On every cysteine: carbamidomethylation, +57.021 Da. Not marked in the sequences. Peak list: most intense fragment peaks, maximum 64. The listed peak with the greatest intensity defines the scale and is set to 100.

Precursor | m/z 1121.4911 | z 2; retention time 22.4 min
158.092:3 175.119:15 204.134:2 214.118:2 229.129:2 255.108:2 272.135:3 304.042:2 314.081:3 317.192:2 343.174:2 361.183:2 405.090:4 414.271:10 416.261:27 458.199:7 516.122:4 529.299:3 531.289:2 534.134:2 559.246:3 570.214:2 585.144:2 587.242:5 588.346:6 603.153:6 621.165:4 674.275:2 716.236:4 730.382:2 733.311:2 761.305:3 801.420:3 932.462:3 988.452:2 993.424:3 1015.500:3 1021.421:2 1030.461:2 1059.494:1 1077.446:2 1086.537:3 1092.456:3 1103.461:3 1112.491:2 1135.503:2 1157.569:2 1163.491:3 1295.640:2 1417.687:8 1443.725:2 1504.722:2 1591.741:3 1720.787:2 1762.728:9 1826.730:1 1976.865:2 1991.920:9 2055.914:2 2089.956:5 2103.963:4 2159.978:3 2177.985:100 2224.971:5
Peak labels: y4 = 416.261, y1 = 175.119, b17-CH4SO = 1762.728, y19-CH4SO = 1991.920, y14-CH4SO = 1417.687, b4 = 458.199, b5 = 587.242, a9 = 993.424, y9 = 932.462, y11-CH4SO = 1086.537, b7 = 761.305, b10 = 1092.456, y10-CH4SO = 1015.500, y1-NH3 = 158.092, b11 = 1163.491, a5 = 559.246, y8 = 801.420, b3 = 343.174, y17-CH4SO = 1720.787, b6 = 674.275, a7 = 733.311, y2-NH3 = 229.129, y7 = 730.382, y5 = 531.289, parent-H2O^2 = 1112.491, y12-CH4SO = 1157.569, y3 = 317.192, y19 = 2055.914, a11 = 1135.503, y15-CH4SO = 1504.722, b9 = 1021.421, b5-NH3 = 570.214, b17 = 1826.730
Possible peptides:
- ADRDESSPYAAM[+15.9949]MAAQDVAAR | 0.95
Theoretical neutral mass: 2240.9790 Da; Precursor mass error: -5.1 ppm; Bond coverage: 16 of 20; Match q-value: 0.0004; From protein: 40S ribosomal protein S11 (PF3D7_0516200, A0A5K1K925); Neutral mass: 2240.968 Da

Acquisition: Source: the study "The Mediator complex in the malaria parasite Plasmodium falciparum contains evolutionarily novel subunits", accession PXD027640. Organism of origin: Plasmodium falciparum 3D7. The sample: strain: 3D7; genotype: PfMed31 HA-tagged; treatment: bait: PfMed31-HA. Digest: trypsin. Acquisition was done on Q Exactive.